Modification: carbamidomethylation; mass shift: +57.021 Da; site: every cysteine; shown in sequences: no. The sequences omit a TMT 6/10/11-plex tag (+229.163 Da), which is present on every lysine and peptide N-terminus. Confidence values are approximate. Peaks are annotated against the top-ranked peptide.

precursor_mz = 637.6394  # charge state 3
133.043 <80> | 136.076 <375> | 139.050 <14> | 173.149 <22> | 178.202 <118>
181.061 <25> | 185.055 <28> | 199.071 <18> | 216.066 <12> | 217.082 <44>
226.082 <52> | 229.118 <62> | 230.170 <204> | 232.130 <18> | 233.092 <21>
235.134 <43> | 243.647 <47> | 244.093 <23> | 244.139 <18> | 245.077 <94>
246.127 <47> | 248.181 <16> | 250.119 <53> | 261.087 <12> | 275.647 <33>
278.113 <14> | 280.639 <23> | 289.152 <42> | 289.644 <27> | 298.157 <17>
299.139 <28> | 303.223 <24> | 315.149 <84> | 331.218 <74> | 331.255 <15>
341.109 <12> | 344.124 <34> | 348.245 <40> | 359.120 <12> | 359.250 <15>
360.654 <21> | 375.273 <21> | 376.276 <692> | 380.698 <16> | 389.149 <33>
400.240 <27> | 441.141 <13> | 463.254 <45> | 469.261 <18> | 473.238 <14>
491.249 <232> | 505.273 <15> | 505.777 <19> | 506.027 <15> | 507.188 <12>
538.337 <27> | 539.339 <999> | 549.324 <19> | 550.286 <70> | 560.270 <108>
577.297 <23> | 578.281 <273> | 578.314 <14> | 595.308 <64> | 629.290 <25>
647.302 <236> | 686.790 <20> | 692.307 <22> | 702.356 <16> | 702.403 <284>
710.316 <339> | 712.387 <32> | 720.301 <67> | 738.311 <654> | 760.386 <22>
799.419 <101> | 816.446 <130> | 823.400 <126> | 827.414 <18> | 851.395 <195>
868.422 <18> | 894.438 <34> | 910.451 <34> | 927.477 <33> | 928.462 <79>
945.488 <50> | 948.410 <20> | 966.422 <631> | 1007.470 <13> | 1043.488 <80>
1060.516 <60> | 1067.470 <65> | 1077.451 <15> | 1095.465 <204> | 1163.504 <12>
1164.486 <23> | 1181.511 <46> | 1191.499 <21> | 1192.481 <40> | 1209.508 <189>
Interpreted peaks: 376.276 y1 +K; 539.339 y2 +Y; 702.403 y3 +Y; 816.446 y4 +N; 945.488 y5 +E; 1060.516 y6 +D; 331.218 b1 +T; 491.249 b2 +C; 578.281 b3 +S; 738.311 b4 +C; 851.395 b5 +L; 966.422 b6 +D; 1095.465 b7 +E; 1209.508 b8 +N; 359.250 y1-17; 799.419 y4-17; 927.477 y5-18; 928.462 y5-17; 1043.488 y6-17; 560.270 b3-18; 720.301 b4-18; 948.410 b6-18; 1077.451 b7-18; 1191.499 b8-18; 1192.481 b8-17; 303.223 a1; 463.254 a2; 550.286 a3; 710.316 a4; 823.400 a5; 1067.470 a7; 1181.511 a8; 217.082 int(DE-28); 226.082 int(EN-18); 229.118 int(LD); 244.093 int(EN); 245.077 int(DE); 250.119 int(NY-28); 278.113 int(NY); 341.109 int(DEN-18); 359.120 int(DEN); 389.149 int(CLD); 133.043 imm(C(cam)); 136.076 imm(Y); 230.170 intact tag
Top candidate: TCSCLDENYYK
Probability: 0.99
Chemical formula: C76[13C]8H129N17[15N]2O27S2
Precursor error: +0.4 ppm
Bonds covered: 10 of 10
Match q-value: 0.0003
From protein: Homogentisate 1,2-dioxygenase (Hgd, O09173)
Species: Mus musculus
Observed mass: 1909.896 Da
Order not shown by the fragments: none

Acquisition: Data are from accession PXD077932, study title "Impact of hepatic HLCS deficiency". The sample was sourced from Mus musculus. Experimental condition: run type: fraction series; material: liver; genotype: Hlcs floxed; time: 24 h fasted; tmt mix: eGFP-injected control and iCre-injected Hlcs liver knockout; fraction: 15. Proteins were subjected to digestion with trypsin. Fragment spectra were generated by HCD and measured on Orbitrap Fusion Lumos.